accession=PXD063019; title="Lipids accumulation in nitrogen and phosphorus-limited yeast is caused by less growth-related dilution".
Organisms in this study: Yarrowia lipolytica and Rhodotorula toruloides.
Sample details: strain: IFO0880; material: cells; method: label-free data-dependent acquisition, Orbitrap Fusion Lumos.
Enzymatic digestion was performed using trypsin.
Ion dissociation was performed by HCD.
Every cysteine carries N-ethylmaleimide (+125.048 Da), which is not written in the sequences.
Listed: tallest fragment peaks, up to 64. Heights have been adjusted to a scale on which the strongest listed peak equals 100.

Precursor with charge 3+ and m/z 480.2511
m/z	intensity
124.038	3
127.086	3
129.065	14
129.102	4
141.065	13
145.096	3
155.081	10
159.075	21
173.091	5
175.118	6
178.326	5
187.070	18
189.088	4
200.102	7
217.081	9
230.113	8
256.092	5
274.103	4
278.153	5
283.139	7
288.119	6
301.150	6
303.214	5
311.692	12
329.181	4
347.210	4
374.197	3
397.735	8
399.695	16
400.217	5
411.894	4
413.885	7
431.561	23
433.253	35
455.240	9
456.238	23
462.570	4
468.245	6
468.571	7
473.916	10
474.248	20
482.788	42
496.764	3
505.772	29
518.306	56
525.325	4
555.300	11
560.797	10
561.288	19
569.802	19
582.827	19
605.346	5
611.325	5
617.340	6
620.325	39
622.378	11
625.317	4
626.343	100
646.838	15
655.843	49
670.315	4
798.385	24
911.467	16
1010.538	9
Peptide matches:
1. GAATQVLGADHDRK (0.99)
Modified residues: none
Elemental formula: C59H99N21O21
Intensity explained: 50%
Cleavages seen: 8 of 13
Observed mass: 1437.731 Da
Order not fixed by the main ion series: G1-A2, G8-D10, H11-D12, R13-K14
Marked peaks: 655.843 -> y12 2+; 620.325 -> y11 2+; 505.772 -> y9 2+; 798.385 -> y7; 456.238 -> y8 2+; 159.075 -> int(AD-CO); 474.248 -> p-H2O 3+; 569.802 -> y10 2+; 561.288 -> y10-NH3 2+; 187.070 -> int(AD); 911.467 -> y8; 399.695 -> y7 2+; 646.838 -> y12-H2O 2+; 129.065 -> b2; 555.300 -> y4; 155.081 -> int(AT-H2O); 560.797 -> y10-H2O 2+; 1010.538 -> y9; 230.113 -> int(TQ); 413.885 -> y11 3+; 283.139 -> b4-H2O; 200.102 -> b3; 301.150 -> b4; 278.153 -> y4 2+; 303.214 -> y2; 611.325 -> y11-H2O 2+; 400.217 -> int(ATQV); 173.091 -> int(AT); 329.181 -> int(TQV); 129.102 -> y1-H2O; 496.764 -> y9-H2O 2+; 145.096 -> int(AT-CO)